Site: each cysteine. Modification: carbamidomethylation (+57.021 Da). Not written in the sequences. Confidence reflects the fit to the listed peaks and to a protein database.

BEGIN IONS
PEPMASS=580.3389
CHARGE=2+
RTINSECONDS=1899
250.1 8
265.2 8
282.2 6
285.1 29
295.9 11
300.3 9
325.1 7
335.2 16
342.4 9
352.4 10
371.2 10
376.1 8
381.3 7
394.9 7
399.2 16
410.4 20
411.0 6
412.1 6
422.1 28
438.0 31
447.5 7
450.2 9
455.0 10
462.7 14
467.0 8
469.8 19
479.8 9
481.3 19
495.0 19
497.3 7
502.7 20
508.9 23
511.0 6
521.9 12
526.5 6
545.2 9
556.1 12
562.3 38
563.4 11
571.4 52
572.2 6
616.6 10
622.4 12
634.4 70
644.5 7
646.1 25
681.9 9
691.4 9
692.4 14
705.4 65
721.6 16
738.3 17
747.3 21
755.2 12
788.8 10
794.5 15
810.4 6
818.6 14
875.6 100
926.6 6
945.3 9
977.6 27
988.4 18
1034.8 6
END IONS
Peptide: NGLGIAIVSTSK [0.99]
Calculated monoisotopic mass: 1158.6608 Da; Precursor mass error: +2.1 ppm; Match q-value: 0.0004; Protein match: Small ribosomal subunit protein uS8 (rpsH, A0A1F2PKB0); Protein positions: 99-110; Organism: Acetobacterium wieringae; Cleavage: one end was not made by the enzyme
Fragment matches: 335.2 (y3 +TSK), 422.1 (y4 +S), 634.4 (y6 +IV), 705.4 (y7 +A), 818.6 (y8 +I), 875.6 (y9 +G), 988.4 (y10 +L), 495.0 (y10^2), 285.1 (b3 +NGL), 526.5 (b6 +GIA), 738.3 (b8 +IV), 926.6 (b10 +ST), 325.1 (b4-NH3), 622.4 (b7-NH3), 438.0 (y9^2 or b5-NH3), 571.4 (precursor-H2O^2)

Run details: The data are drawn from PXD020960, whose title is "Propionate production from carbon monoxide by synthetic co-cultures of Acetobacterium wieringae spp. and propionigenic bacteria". Organisms in this study: Acetobacterium wieringae and Anaerotignum neopropionicum DSM 3847. Sample details: strain: Acetobacterium wieringae strain JM + Anaerotignum neopropionicum DSM 3847; material: cell pellet; treatment: carbon monoxide with 20 mM acetate; medium: basal medium with 1 mM formate, 0.1 g/L yeast extract, 20 mM acetate, CO/N2/CO2 (50:30:20) headspace; time: day 15; extract: SDS lysate, in-gel trypsin digest; fraction: gel slice 4. Protease: trypsin. Fragmentation by CID; spectra measured on LTQ Orbitrap. Expect fragment mass errors of up to 0.5 m/z.